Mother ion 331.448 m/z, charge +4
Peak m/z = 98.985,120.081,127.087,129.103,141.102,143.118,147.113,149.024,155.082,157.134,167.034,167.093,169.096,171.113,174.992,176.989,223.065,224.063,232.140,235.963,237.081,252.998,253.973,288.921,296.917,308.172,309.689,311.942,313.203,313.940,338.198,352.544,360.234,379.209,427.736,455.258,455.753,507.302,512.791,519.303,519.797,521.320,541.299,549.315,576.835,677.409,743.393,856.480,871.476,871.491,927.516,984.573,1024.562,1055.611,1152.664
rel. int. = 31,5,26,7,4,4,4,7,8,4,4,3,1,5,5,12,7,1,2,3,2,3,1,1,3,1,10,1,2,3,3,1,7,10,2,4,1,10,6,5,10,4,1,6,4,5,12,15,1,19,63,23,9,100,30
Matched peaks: {"147.113": "y(1)", "360.234": "y(3)", "507.302": "y(4)", "677.409": "y(6)", "871.491": "y(7)", "984.573": "y(8)", "1055.611": "y(9)", "352.544": "y(9)+++", "1152.664": "y(10)", "576.835": "y(10)++", "288.921": "y(10)++++", "171.113": "b(2)", "129.103": "y(1)-H2O", "427.736": "y(7)-NH3++", "519.797": "y(9)-NH3++", "143.118": "a(2)", "127.087": "int GP-CO", "141.102": "int PA-CO", "155.082": "int GP", "169.096": "int PA", "308.172": "int LH(cam)", "379.209": "int ALH(cam)", "120.081": "F immonium"}
Top hit: IGPALH(cam)GLFGRK
Reliability: 0.75
Also possible: something unlisted (confidence 0.25)
Measured neutral mass: 1321.763 Da

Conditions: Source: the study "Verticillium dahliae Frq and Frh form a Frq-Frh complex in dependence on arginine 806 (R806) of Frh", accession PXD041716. The sample was taken from Verticillium dahliae JR2. Experimental condition: strain: JR2; material: mycelium; medium: simulated xylem medium; time: 2 days; extract: GFP pull-down eluate. The digest was prepared with trypsin. The instrument in this experiment was Q Exactive HF. Note that fragments of known charge are reported as if singly charged.